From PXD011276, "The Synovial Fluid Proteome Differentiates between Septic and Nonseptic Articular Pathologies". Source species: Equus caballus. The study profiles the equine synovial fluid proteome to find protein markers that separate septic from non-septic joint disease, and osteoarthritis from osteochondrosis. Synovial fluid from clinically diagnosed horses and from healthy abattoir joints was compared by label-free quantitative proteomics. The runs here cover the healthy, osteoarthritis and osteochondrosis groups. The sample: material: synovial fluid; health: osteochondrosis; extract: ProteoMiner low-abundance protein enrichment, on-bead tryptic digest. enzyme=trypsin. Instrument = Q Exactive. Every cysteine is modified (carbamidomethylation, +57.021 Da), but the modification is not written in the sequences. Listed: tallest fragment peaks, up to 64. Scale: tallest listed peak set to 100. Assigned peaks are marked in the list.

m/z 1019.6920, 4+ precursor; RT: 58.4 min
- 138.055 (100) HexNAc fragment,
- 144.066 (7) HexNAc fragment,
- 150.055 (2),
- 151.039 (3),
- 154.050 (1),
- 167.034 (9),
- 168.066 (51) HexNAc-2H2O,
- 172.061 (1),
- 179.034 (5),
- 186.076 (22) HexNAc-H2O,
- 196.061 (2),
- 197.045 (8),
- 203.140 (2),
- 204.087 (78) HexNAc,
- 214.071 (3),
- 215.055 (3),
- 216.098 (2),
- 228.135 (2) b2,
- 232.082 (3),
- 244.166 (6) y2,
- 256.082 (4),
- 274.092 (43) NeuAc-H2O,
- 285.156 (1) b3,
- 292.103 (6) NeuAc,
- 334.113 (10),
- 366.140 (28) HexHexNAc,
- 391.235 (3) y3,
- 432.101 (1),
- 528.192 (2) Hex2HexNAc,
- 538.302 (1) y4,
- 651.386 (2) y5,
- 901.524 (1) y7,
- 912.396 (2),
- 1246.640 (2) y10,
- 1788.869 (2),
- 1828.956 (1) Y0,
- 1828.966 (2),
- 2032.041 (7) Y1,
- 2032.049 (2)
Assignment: VQGAN[Glycan:HexNAc5Hex4NeuAc2]LTEDHILFFPK at M+1 - 90%
Modified residues: an N-glycan of composition HexNAc5Hex4NeuAc2 on N5
Chemical formula: C171H268N28O85
Calculated mass: 4073.7509 Da
Explained intensity: 84%